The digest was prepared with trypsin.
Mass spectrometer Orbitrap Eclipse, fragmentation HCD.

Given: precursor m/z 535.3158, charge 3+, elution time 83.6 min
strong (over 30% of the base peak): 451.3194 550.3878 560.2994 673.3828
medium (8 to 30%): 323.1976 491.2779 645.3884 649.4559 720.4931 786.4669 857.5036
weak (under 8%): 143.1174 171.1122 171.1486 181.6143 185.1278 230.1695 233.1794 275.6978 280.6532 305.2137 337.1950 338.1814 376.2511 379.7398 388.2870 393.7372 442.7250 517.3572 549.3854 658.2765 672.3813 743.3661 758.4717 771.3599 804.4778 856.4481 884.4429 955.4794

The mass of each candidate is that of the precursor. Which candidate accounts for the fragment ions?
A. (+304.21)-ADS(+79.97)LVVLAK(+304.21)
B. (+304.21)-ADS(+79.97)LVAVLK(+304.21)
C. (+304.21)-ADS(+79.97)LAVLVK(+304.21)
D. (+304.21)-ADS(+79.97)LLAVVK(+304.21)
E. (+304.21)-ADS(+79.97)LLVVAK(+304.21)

(+304.21)-ADS(+79.97)LLAVVK(+304.21), candidate D. The b and y ions that match come to 5 for A, 5 for B, 7 for C, 11 for D and 7 for E.

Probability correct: 0.99
Assigned peaks: 143.12 -> int AV-28, 171.11 -> int AV, 185.13 -> int LA, 275.70 -> y2^2, 305.21 -> intact tag, 376.25 -> b1, 451.32 -> y1, 491.28 -> b2, 550.39 -> y2, 560.30 -> b3-98, 649.46 -> y3, 658.28 -> b3, 673.38 -> b4-98, 720.49 -> y4, 743.37 -> a4, 771.36 -> b4, 786.47 -> b5-98, 856.45 -> a5, 857.50 -> b6-98, 884.44 -> b5, 955.48 -> b6